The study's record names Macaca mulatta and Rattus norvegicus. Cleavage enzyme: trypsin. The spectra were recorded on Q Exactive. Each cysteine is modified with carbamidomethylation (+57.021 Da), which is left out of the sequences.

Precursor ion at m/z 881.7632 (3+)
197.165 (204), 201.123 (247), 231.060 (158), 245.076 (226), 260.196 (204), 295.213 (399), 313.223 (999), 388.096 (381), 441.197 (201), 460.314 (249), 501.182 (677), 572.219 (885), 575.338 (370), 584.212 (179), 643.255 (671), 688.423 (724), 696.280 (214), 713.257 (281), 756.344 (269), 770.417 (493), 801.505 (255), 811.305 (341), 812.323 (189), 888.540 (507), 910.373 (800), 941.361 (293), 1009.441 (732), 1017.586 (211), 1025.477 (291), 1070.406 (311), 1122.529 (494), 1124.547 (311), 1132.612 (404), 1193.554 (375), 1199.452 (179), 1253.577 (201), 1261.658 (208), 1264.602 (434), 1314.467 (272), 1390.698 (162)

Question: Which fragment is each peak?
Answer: 260.196 y2, 295.213 b3-H2O, 313.223 b3, 460.314 y4, 575.338 y5, 584.212 internal PPGCGD, 688.423 y6, 756.344 b14 2+, 801.505 y7, 888.540 y8, 1017.586 y9, 1025.477 b10, 1124.547 b11, 1132.612 y10, 1253.577 b12, 1261.658 y11, 1390.698 y12

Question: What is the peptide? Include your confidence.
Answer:
1) KAIPPGCGDEVEEEDESILDTVIK - almost certain

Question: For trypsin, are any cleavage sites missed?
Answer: The chain stayed uncut after K1, which makes 1.

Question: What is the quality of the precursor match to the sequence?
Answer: The mass error is +1.7 ppm, as the calculated m/z is 881.7617.